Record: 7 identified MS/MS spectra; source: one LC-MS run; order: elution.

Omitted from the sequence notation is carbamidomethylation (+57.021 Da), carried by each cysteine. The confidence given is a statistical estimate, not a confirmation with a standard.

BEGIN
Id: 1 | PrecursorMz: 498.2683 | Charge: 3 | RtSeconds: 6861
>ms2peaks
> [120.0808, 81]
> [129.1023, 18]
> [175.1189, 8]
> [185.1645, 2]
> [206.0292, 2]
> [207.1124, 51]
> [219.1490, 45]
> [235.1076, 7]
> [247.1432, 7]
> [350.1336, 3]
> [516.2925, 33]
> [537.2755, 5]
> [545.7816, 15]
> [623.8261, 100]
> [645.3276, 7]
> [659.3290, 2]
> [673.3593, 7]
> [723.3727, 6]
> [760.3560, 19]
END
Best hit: FVGVAGRFPCQVR
Conf.: 90%
Explained peaks:
ion	m/z
y1	175.1189
y5	659.3290
y9 2+	545.7816
y11 2+	623.8261
y12 2+	673.3593
b2	247.1432
b10-H2O 2+	537.2755
a2	219.1490
F immonium	120.0808

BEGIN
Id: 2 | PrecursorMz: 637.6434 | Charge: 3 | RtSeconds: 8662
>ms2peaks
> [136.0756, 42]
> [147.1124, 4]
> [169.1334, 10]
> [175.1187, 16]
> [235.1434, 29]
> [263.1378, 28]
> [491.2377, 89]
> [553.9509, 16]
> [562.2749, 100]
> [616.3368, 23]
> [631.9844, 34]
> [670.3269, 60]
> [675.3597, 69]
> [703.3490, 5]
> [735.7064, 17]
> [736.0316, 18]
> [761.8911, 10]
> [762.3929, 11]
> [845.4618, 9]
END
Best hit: VYM[Oxidation]QPASDGTGIIAGGAMR
Conf.: 90%
Explained peaks:
ion	m/z
y1	175.1187
y5	491.2377
y6	562.2749
y7	675.3597
y9	845.4618
b2	263.1378
a2	235.1434
Y immonium	136.0756

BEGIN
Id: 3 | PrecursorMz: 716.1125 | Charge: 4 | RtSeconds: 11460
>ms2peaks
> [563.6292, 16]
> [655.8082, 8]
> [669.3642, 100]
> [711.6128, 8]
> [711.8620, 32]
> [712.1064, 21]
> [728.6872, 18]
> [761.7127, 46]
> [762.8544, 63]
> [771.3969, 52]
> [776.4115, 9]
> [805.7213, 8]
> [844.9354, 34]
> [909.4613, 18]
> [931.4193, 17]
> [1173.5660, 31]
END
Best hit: ARVTVEDCLEHVDNRFELVMLSTK
Conf.: 90%
Explained peaks:
ion	m/z
y11 2+	669.3642
y13 2+	776.4115
y14 2+	844.9354
y14 3+	563.6292
y15 2+	909.4613
b7	771.3969
b8	931.4193
b10	1173.5660
b11 2+	655.8082
b13 2+	762.8544
b18 3+	728.6872
b19 3+	761.7127
p-H2O 4+	711.6128
p-NH3 4+	711.8620
p-NH3 4+ isotope	712.1064

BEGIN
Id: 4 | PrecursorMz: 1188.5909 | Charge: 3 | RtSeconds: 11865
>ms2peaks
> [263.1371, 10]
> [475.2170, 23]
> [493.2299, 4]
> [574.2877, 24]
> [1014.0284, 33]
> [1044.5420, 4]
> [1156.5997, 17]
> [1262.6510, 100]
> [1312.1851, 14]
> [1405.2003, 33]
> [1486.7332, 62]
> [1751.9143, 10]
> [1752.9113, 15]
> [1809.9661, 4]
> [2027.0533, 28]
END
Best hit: YVETVYGEVPDWVPLEENGVKFEAPVREGQK
Conf.: 90%
Explained peaks:
ion	m/z
y18	2027.0533
y18 2+	1014.0284
y20 2+	1156.5997
y22 2+	1262.6510
y23 2+	1312.1851
y25 2+	1405.2003
y26 2+	1486.7332
b2	263.1371
b4	493.2299
b4-H2O	475.2170
b5-H2O	574.2877

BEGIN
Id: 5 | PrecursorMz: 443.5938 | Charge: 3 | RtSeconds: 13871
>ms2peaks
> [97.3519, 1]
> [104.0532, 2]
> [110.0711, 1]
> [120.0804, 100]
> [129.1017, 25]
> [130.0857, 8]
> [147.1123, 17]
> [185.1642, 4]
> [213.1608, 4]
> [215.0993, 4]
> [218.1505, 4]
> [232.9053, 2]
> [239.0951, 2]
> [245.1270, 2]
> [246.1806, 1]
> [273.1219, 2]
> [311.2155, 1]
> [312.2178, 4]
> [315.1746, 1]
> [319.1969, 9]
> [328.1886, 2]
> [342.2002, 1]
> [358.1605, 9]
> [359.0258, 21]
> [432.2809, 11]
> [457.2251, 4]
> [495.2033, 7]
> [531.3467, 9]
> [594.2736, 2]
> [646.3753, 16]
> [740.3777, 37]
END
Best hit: VLEDLIDVLTAK
Conf.: 99%
Explained peaks:
ion	m/z
y1	147.1123
y2	218.1505
y3	319.1969
y4	432.2809
y5	531.3467
y6	646.3753
b2	213.1608
b3	342.2002
b4	457.2251
y1-H2O	129.1017
y1-NH3	130.0857
y6-NH3 2+	315.1746
a2	185.1642
internal IDV	328.1886
internal LED	358.1605

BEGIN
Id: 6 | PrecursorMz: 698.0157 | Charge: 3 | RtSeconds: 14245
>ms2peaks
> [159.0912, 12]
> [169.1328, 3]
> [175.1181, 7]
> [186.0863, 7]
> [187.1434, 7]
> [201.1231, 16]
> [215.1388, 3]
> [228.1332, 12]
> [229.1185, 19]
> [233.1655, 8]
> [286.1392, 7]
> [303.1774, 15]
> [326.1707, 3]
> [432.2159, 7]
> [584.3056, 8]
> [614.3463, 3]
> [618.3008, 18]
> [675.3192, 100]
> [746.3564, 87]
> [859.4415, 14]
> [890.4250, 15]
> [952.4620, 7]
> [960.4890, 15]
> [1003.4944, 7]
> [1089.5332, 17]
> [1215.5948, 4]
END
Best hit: VEGVDGLGYIETLAGWEQR
Conf.: 99%
Explained peaks:
ion	m/z
y1	175.1181
y2	303.1774
y3	432.2159
y4	618.3008
y5	675.3192
y6	746.3564
y7	859.4415
y8	960.4890
y9	1089.5332
b2	229.1185
b3	286.1392
b9	890.4250
b12-H2O	1215.5948
a2	201.1231
internal TL-CO	187.1434
internal TL	215.1388
internal GLG	228.1332
W immonium	159.0912

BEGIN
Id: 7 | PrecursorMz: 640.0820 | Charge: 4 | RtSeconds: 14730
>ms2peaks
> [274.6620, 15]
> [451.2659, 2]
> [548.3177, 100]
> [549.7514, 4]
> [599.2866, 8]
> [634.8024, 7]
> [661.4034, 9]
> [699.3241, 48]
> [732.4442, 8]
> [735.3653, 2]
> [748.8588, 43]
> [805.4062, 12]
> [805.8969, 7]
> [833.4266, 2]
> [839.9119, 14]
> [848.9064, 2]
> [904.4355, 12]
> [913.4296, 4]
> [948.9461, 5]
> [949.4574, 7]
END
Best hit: MTLDRDAASHVAEVLSEALPYIR
Conf.: 99%
Explained peaks:
ion	m/z
y3	451.2659
y4	548.3177
y4 2+	274.6620
y5	661.4034
y6	732.4442
b10 2+	549.7514
b11 2+	599.2866
b12 2+	634.8024
b13 2+	699.3241
b14 2+	748.8588
b15 2+	805.4062
b16 2+	848.9064
b17 2+	913.4296
b18 2+	948.9461
b16-H2O 2+	839.9119
b17-H2O 2+	904.4355

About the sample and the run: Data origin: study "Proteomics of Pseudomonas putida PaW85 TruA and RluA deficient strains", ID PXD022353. Origin (species): Pseudomonas putida KT2440. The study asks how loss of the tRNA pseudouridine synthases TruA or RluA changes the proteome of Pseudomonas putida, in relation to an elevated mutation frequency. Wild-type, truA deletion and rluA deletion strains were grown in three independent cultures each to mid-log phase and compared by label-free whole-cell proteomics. Recorded for this sample: strain: PaW85 (KT2440 isogenic); material: whole cells; genotype: truA deletion; medium: M9 glucose + casamino acids; time: mid-log phase. Digestion enzyme: trypsin. The mass spectrometer used for acquisition was LTQ Orbitrap XL.